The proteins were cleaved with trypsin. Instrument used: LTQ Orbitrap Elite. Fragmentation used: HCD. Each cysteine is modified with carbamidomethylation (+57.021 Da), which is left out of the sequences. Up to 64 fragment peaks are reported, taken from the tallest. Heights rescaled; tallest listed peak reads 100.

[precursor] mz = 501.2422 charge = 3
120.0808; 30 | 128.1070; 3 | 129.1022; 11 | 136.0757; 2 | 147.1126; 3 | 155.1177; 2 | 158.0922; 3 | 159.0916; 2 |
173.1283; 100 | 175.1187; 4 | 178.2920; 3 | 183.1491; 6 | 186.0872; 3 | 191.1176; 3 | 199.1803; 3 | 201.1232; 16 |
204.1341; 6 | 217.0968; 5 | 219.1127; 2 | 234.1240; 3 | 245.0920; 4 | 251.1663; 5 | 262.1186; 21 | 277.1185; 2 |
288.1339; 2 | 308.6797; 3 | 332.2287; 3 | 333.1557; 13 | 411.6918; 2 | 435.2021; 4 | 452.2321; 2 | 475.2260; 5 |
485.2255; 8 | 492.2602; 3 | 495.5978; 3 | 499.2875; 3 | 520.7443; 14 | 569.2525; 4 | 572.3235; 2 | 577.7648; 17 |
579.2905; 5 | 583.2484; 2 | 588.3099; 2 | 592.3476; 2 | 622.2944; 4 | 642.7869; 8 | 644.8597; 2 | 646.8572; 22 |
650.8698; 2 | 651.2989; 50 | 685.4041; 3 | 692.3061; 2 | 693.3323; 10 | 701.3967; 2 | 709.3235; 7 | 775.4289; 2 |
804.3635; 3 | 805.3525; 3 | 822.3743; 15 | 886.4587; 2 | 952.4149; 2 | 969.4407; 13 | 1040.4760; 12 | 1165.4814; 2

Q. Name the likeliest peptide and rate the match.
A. SIFNAFENSCKGK
Confidence: confident, 99%

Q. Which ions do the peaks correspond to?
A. a2+ (173.1283); y11++ (651.2989); F immonium (120.0808); int. FN (262.1186); y10++ (577.7648); b2+ (201.1232); y7+ (822.3743); y9++ (520.7443); y8+ (969.4407); int. FNA (333.1557); y9+ (1040.4760); y1-H2O+ (129.1022); y6+ (693.3323); y11-NH3++ (642.7869); y8++ (485.2255); y2+ (204.1341); y5+ (579.2905); y10-NH3++ (569.2525); int. FN-CO (234.1240); int. NA-CO (158.0922); y1+ (147.1126); y7-H2O+ (804.3635); int. NA (186.0872); y3+ (332.2287); y7-NH3+ (805.3525); int. AF-CO (191.1176); y4+ (492.2602); int. FE (277.1185); int. AF (219.1127); y7++ (411.6918); y8-NH3+ (952.4149)